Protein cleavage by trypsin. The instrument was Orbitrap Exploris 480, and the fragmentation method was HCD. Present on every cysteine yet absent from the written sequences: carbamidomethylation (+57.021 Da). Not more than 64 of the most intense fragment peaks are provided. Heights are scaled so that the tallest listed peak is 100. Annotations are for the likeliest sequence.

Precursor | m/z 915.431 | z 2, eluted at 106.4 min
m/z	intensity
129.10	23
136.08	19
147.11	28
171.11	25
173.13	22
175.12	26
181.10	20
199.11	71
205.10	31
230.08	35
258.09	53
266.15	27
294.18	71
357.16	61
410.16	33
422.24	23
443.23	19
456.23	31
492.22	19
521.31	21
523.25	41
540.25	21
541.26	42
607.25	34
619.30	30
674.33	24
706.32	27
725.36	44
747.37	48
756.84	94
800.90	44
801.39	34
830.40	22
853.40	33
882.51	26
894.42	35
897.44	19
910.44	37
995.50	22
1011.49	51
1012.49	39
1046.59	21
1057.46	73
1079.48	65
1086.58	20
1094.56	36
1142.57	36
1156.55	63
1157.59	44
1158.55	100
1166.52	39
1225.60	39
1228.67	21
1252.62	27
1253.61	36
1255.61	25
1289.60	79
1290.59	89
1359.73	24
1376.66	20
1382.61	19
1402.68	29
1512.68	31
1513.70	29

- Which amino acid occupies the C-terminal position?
  Lysine (K)

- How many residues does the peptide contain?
  Its length is 16 residues.

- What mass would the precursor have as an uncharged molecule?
  The m/z less the proton mass (1.00728), all multiplied by 2, is 1828.847 Da.

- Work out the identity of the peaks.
  147.11: y1 +K; 294.18: y2 +F; 422.24: y3 +Q; 521.31: y4 +V; 725.36: y6 +GM(+15.99); 910.44: y8 +NA; 1011.49: y9 +T; 1158.55: y10 +F; 1289.60: y11 +M; 1402.68: y12 +L; 800.90: y14 2+ +PT; 230.08: b2 +ND; 541.26: b5 +PTL; 129.10: y1-H2O; 1094.56: y10-CH4SO; 1225.60: y11-CH4SO; 410.16: b4-H2O; 523.25: b5-H2O; 443.23: internal-PTLM; 1290.59: y11 13C

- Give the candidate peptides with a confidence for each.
  NDPTLMFTNAGM(+15.99)VQFK - 0.99

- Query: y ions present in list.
  y1, y2, y3, y4, y6, y8, y9, y10, y11, y12 and y14.

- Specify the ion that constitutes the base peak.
  The peak at m/z 1158.55 is y10: the last 10 residues (FTNAGMVQFK), charge 1+.

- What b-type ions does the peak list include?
  b2 and b5.

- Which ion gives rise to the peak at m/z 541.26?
  The peak at m/z 541.26 is the ion b5, which here means the first 5 residues (NDPTL), charge 1+.